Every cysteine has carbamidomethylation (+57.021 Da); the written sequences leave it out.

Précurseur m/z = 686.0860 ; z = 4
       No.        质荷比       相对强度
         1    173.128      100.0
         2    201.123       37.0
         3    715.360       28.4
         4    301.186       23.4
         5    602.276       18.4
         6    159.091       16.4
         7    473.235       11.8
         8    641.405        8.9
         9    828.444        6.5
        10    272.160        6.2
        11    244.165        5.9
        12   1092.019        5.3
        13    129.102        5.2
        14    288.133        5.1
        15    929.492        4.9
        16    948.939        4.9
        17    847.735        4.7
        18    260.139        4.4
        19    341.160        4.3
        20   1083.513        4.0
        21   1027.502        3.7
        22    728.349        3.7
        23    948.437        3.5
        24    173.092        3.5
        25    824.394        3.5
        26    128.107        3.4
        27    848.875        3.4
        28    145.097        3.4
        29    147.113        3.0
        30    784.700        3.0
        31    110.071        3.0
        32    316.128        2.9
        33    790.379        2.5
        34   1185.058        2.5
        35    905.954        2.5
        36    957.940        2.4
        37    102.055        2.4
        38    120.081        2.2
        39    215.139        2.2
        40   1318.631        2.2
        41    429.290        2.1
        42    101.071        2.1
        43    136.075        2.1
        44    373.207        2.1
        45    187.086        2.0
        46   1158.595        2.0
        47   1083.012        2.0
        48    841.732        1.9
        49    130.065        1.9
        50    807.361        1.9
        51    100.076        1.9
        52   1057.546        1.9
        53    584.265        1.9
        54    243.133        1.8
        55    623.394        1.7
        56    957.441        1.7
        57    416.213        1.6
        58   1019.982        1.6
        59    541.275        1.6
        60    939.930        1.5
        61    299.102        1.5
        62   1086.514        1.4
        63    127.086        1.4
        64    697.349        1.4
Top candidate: SLATWENENKIHCTQTLLEGDGPK (prob. 0.99)
Mods: only the fixed ones | Calculated mass: 2740.3126 Da | Error: +0.8 ppm | Matched intensity: 87% | Bond coverage: 19 of 23 | Protein: Cellular retinoic acid-binding protein 1 (CRABP1, P29762) | Species: Homo sapiens | Residues whose order the peaks leave open: S1-L2, N7-E8, N9-I11
Explained peaks: 101.071 is imm(Q) | 102.055 is imm(E) | 110.071 is imm(H) | 129.102 is y1-H2O | 145.097 is int(AT-CO) | 147.113 is y1 | 159.091 is imm(W) | 173.092 is int(AT) | 173.128 is a2 | 201.123 is b2 | 215.139 is int(TL) | 243.133 is int(LE) | 244.165 is y2 | 260.139 is int(TW-CO) | 272.160 is b3 | 288.133 is int(TW) | 301.186 is y3 | 316.128 is int(WE) | 373.207 is b4 | 416.213 is y4 | 473.235 is y5 | 541.275 is b5-H2O | 584.265 is y6-H2O | 602.276 is y6 | 697.349 is y7-H2O | 715.360 is y7 | 728.349 is y13^2+ | 790.379 is y20^3+ | 828.444 is y8 | 847.735 is y22^3+ | 905.954 is y16^2+ | 929.492 is y9 | 948.437 is b16-H2O^2+ | 948.939 is b16-H2O^2+ M+1 | 957.441 is b16^2+ | 957.940 is b16^2+ M+1 | 1027.502 is y18^2+ | 1057.546 is y10 | 1083.012 is y19-H2O^2+ | 1083.513 is y19-NH3^2+ | 1092.019 is y19^2+ | 1158.595 is y11 | 1185.058 is y20^2+ | 1318.631 is y12

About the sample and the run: Sample species: Homo sapiens. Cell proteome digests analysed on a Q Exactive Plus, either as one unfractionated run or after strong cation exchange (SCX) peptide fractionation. Conditions of this sample: method: strong cation exchange fractionation; extract: strong cation exchange peptide fraction; fraction: SCX fraction 2. The digesting enzyme was trypsin. The experiment used HCD for fragmentation.